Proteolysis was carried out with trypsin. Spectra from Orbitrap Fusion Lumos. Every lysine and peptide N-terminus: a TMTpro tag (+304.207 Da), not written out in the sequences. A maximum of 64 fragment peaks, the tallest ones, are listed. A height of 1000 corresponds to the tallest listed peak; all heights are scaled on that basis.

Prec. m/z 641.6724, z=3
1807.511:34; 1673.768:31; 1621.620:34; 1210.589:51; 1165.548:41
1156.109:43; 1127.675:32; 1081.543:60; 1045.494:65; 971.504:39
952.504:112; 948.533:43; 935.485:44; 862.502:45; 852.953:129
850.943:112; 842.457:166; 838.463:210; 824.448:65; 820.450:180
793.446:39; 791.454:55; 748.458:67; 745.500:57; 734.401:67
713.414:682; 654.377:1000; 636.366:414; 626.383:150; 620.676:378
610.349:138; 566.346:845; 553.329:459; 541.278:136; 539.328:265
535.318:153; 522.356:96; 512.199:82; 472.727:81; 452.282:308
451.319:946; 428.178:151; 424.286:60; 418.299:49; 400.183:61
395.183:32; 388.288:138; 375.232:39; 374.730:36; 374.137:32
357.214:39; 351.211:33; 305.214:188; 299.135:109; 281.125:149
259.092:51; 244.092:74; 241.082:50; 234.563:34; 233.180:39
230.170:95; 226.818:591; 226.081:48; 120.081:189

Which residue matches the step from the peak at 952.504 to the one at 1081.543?
The gap equals 129.039 and corresponds to glutamate (E), which has a residue mass of 129.043.

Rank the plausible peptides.
FTTPSNEEFDK [secure]

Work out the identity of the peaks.
immonium F (120.081), internal-NE-H2O (226.081), internal-EE-H2O (241.082), internal-NE (244.092), internal-EE (259.092), internal-PSN-H2O (281.125), internal-PSN (299.135), cleaved tag (305.214), y3++ (357.214), internal-TPSN (400.183), a1+ (424.286), internal-PSNE (428.178), y1+ (451.319), b1+ (452.282), b2-H2O+ (535.318), b2+ (553.329), y2+ (566.346), a3+ (626.383), b3-H2O+ (636.366), b3+ (654.377), y3+ (713.414), b5-H2O+ (820.450), y4-H2O+ (824.448), b5+ (838.463), y4+ (842.457), b6-NH3+ (935.485), b6+ (952.504), y5+ (971.504), b7+ (1081.543), b8+ (1210.589)

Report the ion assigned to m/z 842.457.
m/z 842.457, ion y4+, the last 4 residues (EFDK), charge 1+.

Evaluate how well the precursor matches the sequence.
The error is +1.8 ppm, given a calculated m/z of 641.6712.

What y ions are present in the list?
y1, y2, y3, y4 and y5.